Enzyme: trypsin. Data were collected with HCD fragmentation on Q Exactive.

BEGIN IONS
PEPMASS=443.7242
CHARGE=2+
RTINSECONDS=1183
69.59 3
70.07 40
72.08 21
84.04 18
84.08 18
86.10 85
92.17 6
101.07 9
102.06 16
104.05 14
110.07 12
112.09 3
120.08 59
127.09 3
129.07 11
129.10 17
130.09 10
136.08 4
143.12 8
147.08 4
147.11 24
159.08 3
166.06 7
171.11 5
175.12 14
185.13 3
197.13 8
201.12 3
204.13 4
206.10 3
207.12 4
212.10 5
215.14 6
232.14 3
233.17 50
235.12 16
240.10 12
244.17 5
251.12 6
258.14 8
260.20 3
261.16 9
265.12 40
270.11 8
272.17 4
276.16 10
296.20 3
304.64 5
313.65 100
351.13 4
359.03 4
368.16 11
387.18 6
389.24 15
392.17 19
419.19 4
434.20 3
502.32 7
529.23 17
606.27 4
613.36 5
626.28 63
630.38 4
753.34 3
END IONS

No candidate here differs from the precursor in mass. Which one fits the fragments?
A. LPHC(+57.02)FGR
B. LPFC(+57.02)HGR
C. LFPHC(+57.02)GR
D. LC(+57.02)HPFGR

C, which is LFPHC(+57.02)GR. How many b and y ions does each candidate match? 3 for A, 5 for B, 9 for C and 3 for D.

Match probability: 0.99
Ions assigned: 175.12 is y1 +R, 232.14 is y2 +G, 392.17 is y3 +C(+57.02), 529.23 is y4 +H, 265.12 is y4²⁺, 626.28 is y5 +P, 313.65 is y5²⁺, 387.18 is y6²⁺ +F, 261.16 is b2 +LF, 233.17 is a2, 207.12 is internal-PH-CO, 235.12 is internal-PH, 70.07 is imm P, 86.10 is imm L/I, 110.07 is imm H, 112.09 is imm R-NH3, 120.08 is imm F